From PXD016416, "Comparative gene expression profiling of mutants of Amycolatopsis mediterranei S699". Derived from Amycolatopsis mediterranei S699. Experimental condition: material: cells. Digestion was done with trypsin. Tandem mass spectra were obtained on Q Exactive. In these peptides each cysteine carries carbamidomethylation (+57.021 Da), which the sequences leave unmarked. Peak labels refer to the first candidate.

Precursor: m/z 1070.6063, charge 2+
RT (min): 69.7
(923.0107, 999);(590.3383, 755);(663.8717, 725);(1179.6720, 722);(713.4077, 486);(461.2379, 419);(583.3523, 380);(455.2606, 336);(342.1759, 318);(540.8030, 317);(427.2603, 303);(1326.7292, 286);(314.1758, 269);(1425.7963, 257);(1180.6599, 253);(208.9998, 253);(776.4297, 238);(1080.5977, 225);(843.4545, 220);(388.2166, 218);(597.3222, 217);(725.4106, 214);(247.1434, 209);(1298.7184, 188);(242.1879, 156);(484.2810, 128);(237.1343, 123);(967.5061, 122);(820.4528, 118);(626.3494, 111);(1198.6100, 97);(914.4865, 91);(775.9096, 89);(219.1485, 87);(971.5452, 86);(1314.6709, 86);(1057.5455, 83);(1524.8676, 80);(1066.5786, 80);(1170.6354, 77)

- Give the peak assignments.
  219.15 (int. VF-CO), 247.14 (int. VF), 342.18 (b5), 388.22 (y4), 455.26 (b6), 461.24 (int. FVVD), 484.28 (y5-NH3), 540.80 (b12^2), 583.35 (b7), 590.34 (b13^2), 597.32 (int. PGETLV), 663.87 (b14^2), 713.41 (b15^2), 820.45 (b17^2), 967.51 (b11), 1080.60 (b12), 1179.67 (b13), 1326.73 (b14), 1425.80 (b15), 1524.87 (b16)

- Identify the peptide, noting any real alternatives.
  * GAGGVIKPGETLVFVVDLVGVN - secure

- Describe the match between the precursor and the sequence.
  +1.9 ppm, based on a calculated m/z of 1070.6043.

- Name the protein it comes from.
  Peptidyl-prolyl cis-trans isomerase (RAM_00300, A0A9R0NQ42), residues 103 to 124.

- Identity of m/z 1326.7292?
  Identity of m/z 1326.7292: b14 - the first 14 residues (GAGGVIKPGETLVF), charge 1+.

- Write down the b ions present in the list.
  b5, b6, b7, b11, b12, b13, b14, b15, b16 and b17.